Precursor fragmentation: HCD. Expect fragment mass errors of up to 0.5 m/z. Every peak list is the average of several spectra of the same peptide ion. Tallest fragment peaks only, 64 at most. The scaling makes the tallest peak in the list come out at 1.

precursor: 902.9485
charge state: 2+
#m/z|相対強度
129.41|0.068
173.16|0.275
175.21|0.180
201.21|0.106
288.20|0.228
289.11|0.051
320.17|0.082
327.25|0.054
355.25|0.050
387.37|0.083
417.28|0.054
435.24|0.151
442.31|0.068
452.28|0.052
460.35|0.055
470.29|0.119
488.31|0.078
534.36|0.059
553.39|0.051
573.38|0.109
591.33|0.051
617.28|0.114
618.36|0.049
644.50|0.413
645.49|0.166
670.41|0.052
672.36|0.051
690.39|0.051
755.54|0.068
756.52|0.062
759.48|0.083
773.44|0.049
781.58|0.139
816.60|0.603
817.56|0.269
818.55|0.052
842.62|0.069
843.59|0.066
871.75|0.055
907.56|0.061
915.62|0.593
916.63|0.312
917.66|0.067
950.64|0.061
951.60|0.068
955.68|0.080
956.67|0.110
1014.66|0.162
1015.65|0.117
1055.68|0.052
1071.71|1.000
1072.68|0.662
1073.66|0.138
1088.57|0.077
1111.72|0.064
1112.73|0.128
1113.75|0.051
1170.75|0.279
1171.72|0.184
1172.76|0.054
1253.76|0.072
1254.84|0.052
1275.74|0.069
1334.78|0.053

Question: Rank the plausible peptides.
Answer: SIDGDM[+15.9949]VGVVGDAWVLR
Confidence: near certain

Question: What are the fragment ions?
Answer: 175.21 (y_1), 387.37 (y_3), 573.38 (y_4), 644.50 (y_5), 759.48 (y_6), 816.60 (y_7), 915.62 (y_8), 1014.66 (y_9), 1071.71 (y_10), 1170.75 (y_11), 201.21 (b_2), 488.31 (b_5), 355.25 (b_4-18), 470.29 (b_5-18), 617.28 (b_6-18), 773.44 (b_8-18), 173.16 (a_2), 460.35 (a_5), 288.20 (a_3 or y_2), 618.36 (b_6-18 13C), 645.49 (y_5 13C), 817.56 (y_7 13C), 916.63 (y_8 13C), 1015.65 (y_9 13C), 1072.68 (y_10 13C), 1171.72 (y_11 13C)

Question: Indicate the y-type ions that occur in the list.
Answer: y1, y3, y4, y5, y6, y7, y8, y9, y10 and y11.

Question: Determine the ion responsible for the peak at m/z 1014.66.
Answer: That peak, m/z 1014.66, is y_9: the last 9 residues (VVGDAWVLR), charge 1+.

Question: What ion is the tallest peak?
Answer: m/z 1071.71 is y_10: the last 10 residues (GVVGDAWVLR), charge 1+.